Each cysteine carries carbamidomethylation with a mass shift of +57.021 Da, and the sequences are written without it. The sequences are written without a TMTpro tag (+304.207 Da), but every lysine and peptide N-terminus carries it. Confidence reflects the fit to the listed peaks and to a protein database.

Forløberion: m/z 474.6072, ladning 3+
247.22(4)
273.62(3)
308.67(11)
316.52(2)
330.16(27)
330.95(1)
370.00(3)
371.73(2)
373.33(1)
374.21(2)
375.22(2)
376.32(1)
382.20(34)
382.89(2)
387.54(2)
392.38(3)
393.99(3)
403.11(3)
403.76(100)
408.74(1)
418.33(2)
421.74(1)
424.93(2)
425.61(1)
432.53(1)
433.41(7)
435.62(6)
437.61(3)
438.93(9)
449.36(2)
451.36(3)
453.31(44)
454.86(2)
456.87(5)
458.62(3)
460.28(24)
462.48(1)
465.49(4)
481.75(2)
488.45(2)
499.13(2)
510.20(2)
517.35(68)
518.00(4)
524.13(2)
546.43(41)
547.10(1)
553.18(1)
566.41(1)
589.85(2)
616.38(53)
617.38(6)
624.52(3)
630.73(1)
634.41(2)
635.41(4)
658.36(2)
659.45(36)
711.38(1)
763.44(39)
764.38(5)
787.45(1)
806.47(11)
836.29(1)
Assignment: QLLM(ox)VGGLDR
Confidence: confident, 99%
Monoisotopic mass: 1420.8033 Da
Precursor error: -2.5 ppm
Intensity explained: 83%
Neutral mass: 1420.800 Da
Stretches of unproven order: G7-D9
Explained peaks:
- b4^2+, 403.76
- y5, 517.35
- y6, 616.38
- b5^2+, 453.31
- b2, 546.43
- y7, 763.44
- b3, 659.45
- y7^2+, 382.20
- b3^2+, 330.16
- y4, 460.28
- b4, 806.47
- y6^2+, 308.67
- y8^2+, 438.93
- b1, 433.41
- y6 isotope, 617.38
- y7 isotope, 764.38
- b9^2+, 624.52

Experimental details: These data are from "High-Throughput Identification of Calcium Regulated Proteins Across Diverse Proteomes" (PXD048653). The sample material stems from Homo sapiens. Experimental condition: strain: HEK293T; material: cell lysate, soluble fraction after heating; treatment: thermal gradient 42-62 °C (PISA); fraction: 2. Proteolysis: trypsin. The peptide ions were fragmented by CID; the mass spectrometer was Orbitrap Eclipse. MS2 resolution: low (0.5 m/z tolerance).